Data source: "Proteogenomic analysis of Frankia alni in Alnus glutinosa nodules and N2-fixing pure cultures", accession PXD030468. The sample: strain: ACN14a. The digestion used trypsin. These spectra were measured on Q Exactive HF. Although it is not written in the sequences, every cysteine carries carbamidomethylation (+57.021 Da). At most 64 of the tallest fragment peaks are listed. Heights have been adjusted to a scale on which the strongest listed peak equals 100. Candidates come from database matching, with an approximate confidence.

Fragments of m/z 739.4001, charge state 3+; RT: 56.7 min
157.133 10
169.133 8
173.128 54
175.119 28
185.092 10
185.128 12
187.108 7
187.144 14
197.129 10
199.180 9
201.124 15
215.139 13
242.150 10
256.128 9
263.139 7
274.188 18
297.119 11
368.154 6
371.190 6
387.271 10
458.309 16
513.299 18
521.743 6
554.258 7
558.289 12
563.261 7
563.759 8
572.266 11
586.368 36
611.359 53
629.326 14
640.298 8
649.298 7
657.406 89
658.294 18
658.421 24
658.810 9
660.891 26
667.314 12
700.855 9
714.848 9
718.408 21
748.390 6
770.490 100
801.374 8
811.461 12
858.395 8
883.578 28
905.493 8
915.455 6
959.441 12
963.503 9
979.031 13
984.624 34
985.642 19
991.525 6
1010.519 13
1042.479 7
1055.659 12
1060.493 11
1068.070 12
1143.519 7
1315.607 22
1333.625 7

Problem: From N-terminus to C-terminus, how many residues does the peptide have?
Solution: Residues: 22.

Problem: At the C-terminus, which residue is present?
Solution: Arginine, i.e. R.

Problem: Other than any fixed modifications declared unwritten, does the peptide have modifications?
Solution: No, there is none to report.

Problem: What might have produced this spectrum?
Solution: KTNDVAGDGTTTATILAQALVR
Assignment confidence: 0.99
Close rivals: none close

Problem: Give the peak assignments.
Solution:
* 157.133 = int LA-CO
* 175.119 = y1
* 185.128 = int LA
* 187.144 = int TI-CO
* 197.129 = int TI-H2O
* 215.139 = int TI
* 274.188 = y2
* 387.271 = y3
* 458.309 = y4
* 521.743 = b11-H2O++
* 558.289 = b5
* 572.266 = b12-H2O++
* 586.368 = y5
* 629.326 = b6
* 657.406 = y6
* 667.314 = b14++
* 714.848 = b15-H2O++
* 770.490 = y7
* 801.374 = b8
* 858.395 = b9
* 883.578 = y8
* 959.441 = b10
* 963.503 = b20-NH3++
* 984.624 = y9
* 1042.479 = b11-H2O
* 1055.659 = y10
* 1060.493 = b11
* 1143.519 = b12-H2O
* 1315.607 = b14-H2O
* 1333.625 = b14

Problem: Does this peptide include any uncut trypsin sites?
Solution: Number missed: 1, directly after K1.

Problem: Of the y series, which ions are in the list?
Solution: y1, y2, y3, y4, y5, y6, y7, y8, y9 and y10.

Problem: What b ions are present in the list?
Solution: b5, b6, b8, b9, b10, b11 and b14.